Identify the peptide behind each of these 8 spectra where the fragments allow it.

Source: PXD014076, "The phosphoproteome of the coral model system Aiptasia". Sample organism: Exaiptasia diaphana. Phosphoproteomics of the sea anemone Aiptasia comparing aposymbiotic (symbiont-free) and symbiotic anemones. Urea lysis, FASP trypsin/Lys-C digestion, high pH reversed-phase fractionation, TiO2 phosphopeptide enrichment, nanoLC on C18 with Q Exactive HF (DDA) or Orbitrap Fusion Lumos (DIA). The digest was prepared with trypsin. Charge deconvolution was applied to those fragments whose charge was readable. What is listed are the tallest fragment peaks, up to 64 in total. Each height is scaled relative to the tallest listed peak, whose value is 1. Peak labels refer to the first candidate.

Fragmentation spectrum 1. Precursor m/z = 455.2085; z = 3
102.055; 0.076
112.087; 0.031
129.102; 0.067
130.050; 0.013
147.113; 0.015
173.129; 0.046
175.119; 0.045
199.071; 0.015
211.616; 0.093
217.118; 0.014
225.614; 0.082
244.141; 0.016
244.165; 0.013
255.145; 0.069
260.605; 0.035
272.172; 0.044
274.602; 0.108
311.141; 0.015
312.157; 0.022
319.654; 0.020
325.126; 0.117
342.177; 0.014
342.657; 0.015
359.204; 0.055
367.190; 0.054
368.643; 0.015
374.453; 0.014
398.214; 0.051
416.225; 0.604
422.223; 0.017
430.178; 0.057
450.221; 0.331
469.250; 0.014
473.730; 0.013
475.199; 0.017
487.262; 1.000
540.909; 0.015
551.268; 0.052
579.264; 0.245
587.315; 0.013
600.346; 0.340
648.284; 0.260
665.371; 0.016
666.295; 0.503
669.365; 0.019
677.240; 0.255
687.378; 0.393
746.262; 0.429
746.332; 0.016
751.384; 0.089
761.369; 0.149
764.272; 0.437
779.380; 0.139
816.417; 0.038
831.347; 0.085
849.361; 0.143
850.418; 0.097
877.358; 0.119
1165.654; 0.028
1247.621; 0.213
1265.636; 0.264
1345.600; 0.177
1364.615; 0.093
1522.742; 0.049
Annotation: 102.055 Imm-E | 112.087 Imm-R-17 | 175.119 y1 | 225.614 b4-98(2+) | 244.141 b2 | 255.145 y2-17 | 272.172 y2 | 274.602 b4(2+) | 342.177 y3-17 | 359.204 y3 | 398.214 y4-18 | 416.225 y4 | 430.178 b7-18(2+) | 450.221 b4-98 | 469.250 y5-18 | 487.262 y5 | 579.264 b5-98 | 600.346 y6 | 666.295 b6-98 | 669.365 y7-18 | 677.240 b5 | 687.378 y7 | 746.262 b6-18 | 764.272 b6 | 779.380 b7-98 | 816.417 y8 | 849.361 a7 | 850.418 b8-98 | 877.358 b7
Candidates:
* SRS(+79.97)HESLAGSPR: 98%
Mods: phosphorylation on S3 | Elemental formula: C51H87N20O22P | Precursor error: -0.3 ppm | Share of listed intensity explained: 73% | Bonds covered: 9 of 11 | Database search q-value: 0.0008 | Order not shown by the fragments: S1-R2, S3-H4

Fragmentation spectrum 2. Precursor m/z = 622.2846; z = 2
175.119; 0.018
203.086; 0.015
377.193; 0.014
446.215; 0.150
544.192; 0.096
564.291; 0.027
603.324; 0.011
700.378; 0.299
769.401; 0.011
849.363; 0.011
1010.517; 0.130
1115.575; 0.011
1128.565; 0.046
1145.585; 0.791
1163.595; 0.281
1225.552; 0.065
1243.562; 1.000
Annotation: 175.119 y1 | 377.193 b3 | 446.215 b4-98 | 544.192 b4 | 603.324 y5 | 700.378 y6 | 769.401 y7-98 | 849.363 y7-18 | 1243.562 p
Candidates:
* YGRS(+79.97)PPPFSR: 90%
Mods: phosphorylation on S4 | Elemental formula: C53H79N16O17P | Precursor error: -0.0 ppm | Share of listed intensity explained: 54% | Bonds covered: 4 of 9 | Order not shown by the fragments: Y1-R3, P6-S9

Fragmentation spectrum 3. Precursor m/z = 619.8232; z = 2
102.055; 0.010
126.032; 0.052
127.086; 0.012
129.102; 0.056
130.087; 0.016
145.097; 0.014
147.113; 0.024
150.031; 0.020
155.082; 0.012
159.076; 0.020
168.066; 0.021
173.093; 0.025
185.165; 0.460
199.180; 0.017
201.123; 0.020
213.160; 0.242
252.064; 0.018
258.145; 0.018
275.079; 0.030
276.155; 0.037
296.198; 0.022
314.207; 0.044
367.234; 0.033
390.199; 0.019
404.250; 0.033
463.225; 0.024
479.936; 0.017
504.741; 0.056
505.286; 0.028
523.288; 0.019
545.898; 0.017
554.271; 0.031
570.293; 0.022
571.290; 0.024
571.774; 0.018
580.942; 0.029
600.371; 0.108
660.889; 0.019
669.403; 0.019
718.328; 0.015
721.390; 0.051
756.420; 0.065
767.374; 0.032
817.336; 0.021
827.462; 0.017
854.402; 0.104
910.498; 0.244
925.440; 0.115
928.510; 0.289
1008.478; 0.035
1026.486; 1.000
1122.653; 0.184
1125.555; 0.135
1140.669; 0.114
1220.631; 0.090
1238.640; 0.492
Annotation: 102.055 Imm-E | 129.102 y1-18 | 130.087 y1-17 | 145.097 int(TA-28) | 147.113 y1 | 155.082 int(TA-18) | 159.076 int(AS) | 173.093 int(TA) | 185.165 a2 | 201.123 int(VT) | 213.160 b2 | 258.145 y2-18 | 276.155 y2 | 296.198 b3-18 | 314.207 b3 | 367.234 b4-18 | 404.250 y3 | 463.225 y8(2+) | 504.741 y9-18(2+) | 554.271 y10-18(2+) | 600.371 y5 | 756.420 y7-98 | 767.374 y6 | 827.462 y8-98 | 854.402 y7 | 925.440 y8 | 928.510 y9-98 | 1008.478 y9-18 | 1026.486 y9 | 1125.555 y10 | 1238.640 p
Candidates:
* IVTASS(+79.97)PVKEK: 95%
Mods: phosphorylation on S6 | Elemental formula: C51H92N13O20P | Precursor error: -0.1 ppm | Share of listed intensity explained: 76% | Bonds covered: 9 of 10 | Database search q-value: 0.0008 | Order not shown by the fragments: P7-V8

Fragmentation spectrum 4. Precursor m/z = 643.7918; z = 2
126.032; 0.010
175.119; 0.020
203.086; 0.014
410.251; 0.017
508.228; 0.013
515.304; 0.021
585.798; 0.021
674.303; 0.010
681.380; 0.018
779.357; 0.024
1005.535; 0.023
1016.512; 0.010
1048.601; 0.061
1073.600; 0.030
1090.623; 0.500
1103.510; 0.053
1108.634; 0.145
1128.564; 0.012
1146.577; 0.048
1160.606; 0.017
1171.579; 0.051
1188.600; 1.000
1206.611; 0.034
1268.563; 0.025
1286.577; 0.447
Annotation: 175.119 y1 | 410.251 b4-98 | 508.228 b4 | 515.304 y4 | 674.303 b6-98 | 681.380 y6-98 | 779.357 y6 | 1286.577 p
Candidates:
* LARS(+79.97)PS(+79.97)PSRR: 90%
Mods: phosphorylation on S4 and phosphorylation on S6 | Elemental formula: C46H85N19O20P2 | Precursor error: -0.2 ppm | Share of listed intensity explained: 22% | Bonds covered: 3 of 9 | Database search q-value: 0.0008 | Order not shown by the fragments: L1-S4, P5-S6, P7-R9

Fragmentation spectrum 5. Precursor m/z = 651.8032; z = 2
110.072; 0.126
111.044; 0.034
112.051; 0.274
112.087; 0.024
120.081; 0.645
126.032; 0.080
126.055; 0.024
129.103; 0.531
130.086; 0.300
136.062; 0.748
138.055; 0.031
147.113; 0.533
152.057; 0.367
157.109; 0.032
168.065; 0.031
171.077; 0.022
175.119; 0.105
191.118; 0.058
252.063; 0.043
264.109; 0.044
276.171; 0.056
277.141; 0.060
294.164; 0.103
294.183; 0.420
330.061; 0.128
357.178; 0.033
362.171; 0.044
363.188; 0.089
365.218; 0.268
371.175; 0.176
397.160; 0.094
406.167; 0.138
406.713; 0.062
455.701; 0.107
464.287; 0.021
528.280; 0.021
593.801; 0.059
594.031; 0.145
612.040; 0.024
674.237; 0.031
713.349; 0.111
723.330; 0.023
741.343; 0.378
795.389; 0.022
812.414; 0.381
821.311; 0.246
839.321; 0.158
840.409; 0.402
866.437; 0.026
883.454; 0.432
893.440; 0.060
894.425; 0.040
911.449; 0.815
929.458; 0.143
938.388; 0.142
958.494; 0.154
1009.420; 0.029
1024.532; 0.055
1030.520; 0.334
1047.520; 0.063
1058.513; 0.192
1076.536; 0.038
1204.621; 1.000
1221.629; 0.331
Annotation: 110.072 Imm-H | 112.087 Imm-R-17 | 120.081 Imm-F | 129.103 y1-18 | 130.086 y1-17 | 147.113 y1 | 276.171 y2-18 | 277.141 b2-17 | 294.164 b2 | 294.183 y2 | 363.188 b3-98 | 365.218 y3 | 371.175 b7-98(2+) | 464.287 y4 | 674.237 b6-18 | 741.343 b7-98 | 821.311 b7-18 | 839.321 b7 | 840.409 b8-98 | 911.449 b9-98 | 938.388 b8 | 1009.420 b9 | 1058.513 b10-98
Candidates:
* RHS(+79.97)SGSFVAFK: 75%
* RHSS(+79.97)GSFVAFK: 20%
Localization is not certain.

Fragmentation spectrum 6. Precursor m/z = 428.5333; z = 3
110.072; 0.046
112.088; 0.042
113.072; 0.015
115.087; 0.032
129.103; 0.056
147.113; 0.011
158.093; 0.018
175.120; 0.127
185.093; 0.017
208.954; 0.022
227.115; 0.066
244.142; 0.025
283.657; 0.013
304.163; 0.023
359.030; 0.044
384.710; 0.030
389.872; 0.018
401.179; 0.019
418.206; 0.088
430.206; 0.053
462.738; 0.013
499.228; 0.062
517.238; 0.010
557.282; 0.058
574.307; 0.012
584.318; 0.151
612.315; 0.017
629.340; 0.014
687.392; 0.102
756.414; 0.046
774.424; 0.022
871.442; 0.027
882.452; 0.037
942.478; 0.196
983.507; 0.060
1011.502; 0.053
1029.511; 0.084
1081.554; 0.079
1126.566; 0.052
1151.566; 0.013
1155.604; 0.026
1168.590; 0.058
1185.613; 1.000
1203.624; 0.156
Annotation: 112.088 Imm-R-17 | 158.093 b3(2+) | 175.120 y1 | 227.115 b2-17 | 244.142 b2 | 304.163 y2 | 384.710 b7-98(2+) | 401.179 y3-17 | 418.206 y3 | 430.206 b4 | 499.228 b5-98 | 557.282 y4-17 | 574.307 y4 | 612.315 b6-98 | 687.392 y5 | 756.414 y6-98 | 871.442 y7-98 | 882.452 b8-98 | 942.478 y8-98 | 1011.502 b9-98
Candidates:
* SRADS(+79.97)LRNER: 99%
Mods: phosphorylation on S5 | Elemental formula: C46H83N20O21P | Precursor error: +0.1 ppm | Share of listed intensity explained: 35% | Bonds covered: 8 of 9 | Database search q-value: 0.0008 | Order not shown by the fragments: S1-R2

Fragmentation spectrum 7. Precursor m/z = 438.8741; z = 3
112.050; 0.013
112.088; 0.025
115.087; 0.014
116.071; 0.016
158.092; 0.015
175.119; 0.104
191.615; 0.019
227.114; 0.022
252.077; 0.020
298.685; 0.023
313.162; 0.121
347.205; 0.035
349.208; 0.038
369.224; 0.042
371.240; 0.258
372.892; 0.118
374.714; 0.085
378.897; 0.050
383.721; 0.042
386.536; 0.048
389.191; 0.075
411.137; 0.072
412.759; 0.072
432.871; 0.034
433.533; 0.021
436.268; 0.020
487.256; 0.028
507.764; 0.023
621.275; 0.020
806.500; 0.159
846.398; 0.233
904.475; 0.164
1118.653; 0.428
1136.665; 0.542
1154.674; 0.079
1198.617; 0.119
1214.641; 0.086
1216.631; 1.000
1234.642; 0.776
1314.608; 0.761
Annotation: 112.088 Imm-R-17 | 158.092 y1-17 | 175.119 y1 | 227.114 b2-17 | 298.685 y5-98(2+) | 313.162 b3-98 | 371.240 y3 | 389.191 b6(2+) | 411.137 b3 | 432.871 p-18(3+) | 487.256 y8-98(2+) | 621.275 b5 | 806.500 y7-98 | 846.398 b7-98 | 904.475 y7 | 1314.608 p
Candidates:
* SRS(+79.97)PIRS(+79.97)PVR: 98%
Mods: phosphorylation on S3 and phosphorylation on S7 | Elemental formula: C48H89N19O20P2 | Precursor error: -0.1 ppm | Share of listed intensity explained: 36% | Bonds covered: 5 of 9 | Order not shown by the fragments: S1-S3, P4-I5, P8-V9

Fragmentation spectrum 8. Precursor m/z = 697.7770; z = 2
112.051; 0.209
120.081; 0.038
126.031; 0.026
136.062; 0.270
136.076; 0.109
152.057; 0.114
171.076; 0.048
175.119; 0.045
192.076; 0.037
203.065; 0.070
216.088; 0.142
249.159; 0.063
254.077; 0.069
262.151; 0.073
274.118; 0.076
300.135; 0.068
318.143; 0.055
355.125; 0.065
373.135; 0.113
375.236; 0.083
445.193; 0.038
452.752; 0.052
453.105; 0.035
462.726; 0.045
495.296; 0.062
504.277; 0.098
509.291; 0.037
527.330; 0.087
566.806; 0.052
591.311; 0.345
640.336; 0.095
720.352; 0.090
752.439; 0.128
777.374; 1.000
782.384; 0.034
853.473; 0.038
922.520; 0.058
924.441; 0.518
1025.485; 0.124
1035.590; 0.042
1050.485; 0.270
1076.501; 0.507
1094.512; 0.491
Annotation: 120.081 Imm-F | 175.119 y1 | 203.065 b2 | 262.151 y2 | 373.135 b4-98 | 375.236 y3 | 453.105 b4-18 | 462.726 y8(2+) | 504.277 y4 | 591.311 y5 | 720.352 y6 | 777.374 y7 | 924.441 y8 | 1025.485 y9 | 1094.512 y10-98
Candidates:
* DSS(+79.97)TFGESELSR: 95%
Mods: phosphorylation on S3 | Elemental formula: C53H84N15O27P | Precursor error: -0.3 ppm | Share of listed intensity explained: 53% | Bonds covered: 10 of 11 | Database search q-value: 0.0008 | Order not shown by the fragments: D1-S2